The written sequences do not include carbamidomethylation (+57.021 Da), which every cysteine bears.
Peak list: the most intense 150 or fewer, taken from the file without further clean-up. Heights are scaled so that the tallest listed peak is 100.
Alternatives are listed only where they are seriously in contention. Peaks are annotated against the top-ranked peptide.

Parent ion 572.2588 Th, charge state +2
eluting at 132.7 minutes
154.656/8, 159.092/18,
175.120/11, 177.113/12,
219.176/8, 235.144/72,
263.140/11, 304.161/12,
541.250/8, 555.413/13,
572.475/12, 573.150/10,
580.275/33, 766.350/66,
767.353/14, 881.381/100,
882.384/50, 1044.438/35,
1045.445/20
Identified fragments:
y1 175.12
y2 304.16
y4 580.28
y5 766.35
y6 881.38
y7 1044.44
b2 263.14
a2 235.14
W immonium 159.09
y5 13C 767.35
y6 13C 882.38
y7 13C 1045.45
Best candidate: VYDWFEER
Confidence: 0.99
Close rivals: -
Chemical formula: C54H70N12O16 | Calculated mass: 1142.5033 Da | Mass error: -0.2 ppm | Intensity explained: 86% | Backbone bonds with an ion: 6 of 7 | Protein: Cytochrome b6 (petB, Q00471) | Residues: 4-11 | Measured neutral mass: 1142.503 Da | Order taken from the database: F5-E6

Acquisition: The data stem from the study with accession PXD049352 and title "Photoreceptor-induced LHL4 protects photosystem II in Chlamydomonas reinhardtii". The sample was prepared from Chlamydomonas reinhardtii. Digest: trypsin. Acquisition was done on Orbitrap Exploris 480.